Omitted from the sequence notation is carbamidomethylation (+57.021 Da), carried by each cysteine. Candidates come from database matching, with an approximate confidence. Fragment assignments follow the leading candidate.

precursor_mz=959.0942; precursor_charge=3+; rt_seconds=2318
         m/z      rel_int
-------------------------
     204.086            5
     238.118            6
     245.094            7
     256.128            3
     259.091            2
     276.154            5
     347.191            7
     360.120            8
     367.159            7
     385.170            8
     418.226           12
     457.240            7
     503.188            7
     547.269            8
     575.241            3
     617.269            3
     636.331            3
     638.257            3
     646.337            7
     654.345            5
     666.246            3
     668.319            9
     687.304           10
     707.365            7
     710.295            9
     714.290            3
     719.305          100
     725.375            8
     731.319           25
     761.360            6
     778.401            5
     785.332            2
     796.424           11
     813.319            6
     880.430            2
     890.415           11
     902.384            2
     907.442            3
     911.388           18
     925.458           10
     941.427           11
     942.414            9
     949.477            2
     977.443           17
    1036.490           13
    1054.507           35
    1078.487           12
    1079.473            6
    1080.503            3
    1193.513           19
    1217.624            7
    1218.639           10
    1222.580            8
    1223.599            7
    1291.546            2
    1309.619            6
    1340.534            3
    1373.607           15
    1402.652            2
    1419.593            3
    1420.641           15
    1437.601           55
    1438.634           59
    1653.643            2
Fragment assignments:
238.118	internal-PAS-H2O
245.094	internal-PM(+15.99)
256.128	internal-PAS
259.091	b(2)
276.154	y(2)
347.191	y(3)
360.120	internal-PM(+15.99)D
385.170	internal-EPAS
418.226	y(4)
547.269	y(5)
636.331	b(6)-H2O
646.337	y(6)
654.345	b(6)
687.304	y(13)-CH4SO²⁺
707.365	b(7)-H2O
710.295	y(13)-H2O²⁺
719.305	y(13)²⁺
725.375	b(7)
761.360	y(7)
778.401	b(8)-H2O
796.424	b(8)
890.415	y(8)
902.384	y(17)-H2O²⁺
907.442	b(9)-H2O
911.388	y(17)²⁺
925.458	b(9)
977.443	y(9)
1036.490	b(10)-H2O
1054.507	b(10)
1078.487	y(10)
1193.513	y(11)
1222.580	b(12)
1291.546	b(25)-H2O²⁺
1309.619	b(13)
1340.534	y(12)
1373.607	y(26)²⁺
1419.593	y(13)-H2O
1420.641	b(14)-H2O
1437.601	y(13)
Matches:
1) EEKPVAAAEEPASEPM(+15.99)DTSEDVEAAEK - very high
Monoisotopic mass: 2874.2601 Da
Precursor error: +0.2 ppm
Bond coverage: 21 of 26
From protein: Enolase-phosphatase E1 (A0A7M7Q3N3)
Protein's organism: Nasonia vitripennis
Measured neutral mass: 2874.261 Da
Residues the ladder does not order: K3-A6, P11-A12, E26-K27

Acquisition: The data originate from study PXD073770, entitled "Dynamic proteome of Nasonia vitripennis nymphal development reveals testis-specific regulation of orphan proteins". Material from Nasonia vitripennis was analysed. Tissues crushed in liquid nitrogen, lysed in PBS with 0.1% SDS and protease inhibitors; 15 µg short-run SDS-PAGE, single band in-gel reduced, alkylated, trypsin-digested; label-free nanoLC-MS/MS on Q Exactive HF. Proteolytic enzyme: trypsin. Data acquired on Q Exactive HF.